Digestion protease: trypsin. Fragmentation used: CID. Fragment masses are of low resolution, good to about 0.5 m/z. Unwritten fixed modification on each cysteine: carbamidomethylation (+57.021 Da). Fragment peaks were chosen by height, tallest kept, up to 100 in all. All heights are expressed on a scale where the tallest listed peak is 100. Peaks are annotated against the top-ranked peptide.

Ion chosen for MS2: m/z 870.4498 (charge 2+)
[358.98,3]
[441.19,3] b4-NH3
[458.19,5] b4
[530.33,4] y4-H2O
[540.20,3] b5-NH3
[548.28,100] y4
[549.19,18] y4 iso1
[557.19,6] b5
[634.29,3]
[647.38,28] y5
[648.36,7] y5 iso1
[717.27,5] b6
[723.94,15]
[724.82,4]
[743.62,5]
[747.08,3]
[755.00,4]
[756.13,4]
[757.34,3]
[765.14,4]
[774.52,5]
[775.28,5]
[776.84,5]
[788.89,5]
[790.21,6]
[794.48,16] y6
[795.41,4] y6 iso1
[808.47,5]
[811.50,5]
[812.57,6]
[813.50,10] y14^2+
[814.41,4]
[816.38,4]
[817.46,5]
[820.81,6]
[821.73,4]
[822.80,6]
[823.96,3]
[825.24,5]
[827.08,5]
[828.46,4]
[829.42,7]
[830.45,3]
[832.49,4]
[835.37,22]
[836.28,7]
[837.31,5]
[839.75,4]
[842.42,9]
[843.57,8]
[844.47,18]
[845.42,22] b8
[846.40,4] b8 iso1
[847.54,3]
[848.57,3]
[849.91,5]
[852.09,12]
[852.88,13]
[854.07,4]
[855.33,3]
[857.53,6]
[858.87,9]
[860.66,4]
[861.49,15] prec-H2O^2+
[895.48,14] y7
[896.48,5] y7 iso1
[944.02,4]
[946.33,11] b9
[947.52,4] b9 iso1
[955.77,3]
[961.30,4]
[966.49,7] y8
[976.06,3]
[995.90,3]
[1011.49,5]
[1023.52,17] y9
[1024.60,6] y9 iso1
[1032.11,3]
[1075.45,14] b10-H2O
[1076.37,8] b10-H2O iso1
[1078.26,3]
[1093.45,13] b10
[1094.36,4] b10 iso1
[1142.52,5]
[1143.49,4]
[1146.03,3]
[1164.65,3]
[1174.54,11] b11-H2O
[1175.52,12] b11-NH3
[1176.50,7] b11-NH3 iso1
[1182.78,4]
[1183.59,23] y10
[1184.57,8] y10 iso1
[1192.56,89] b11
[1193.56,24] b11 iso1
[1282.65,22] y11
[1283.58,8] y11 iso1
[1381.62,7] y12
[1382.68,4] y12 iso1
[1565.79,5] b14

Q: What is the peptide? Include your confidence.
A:
1. NPFVVCGATFVPIYR - almost certain, 99%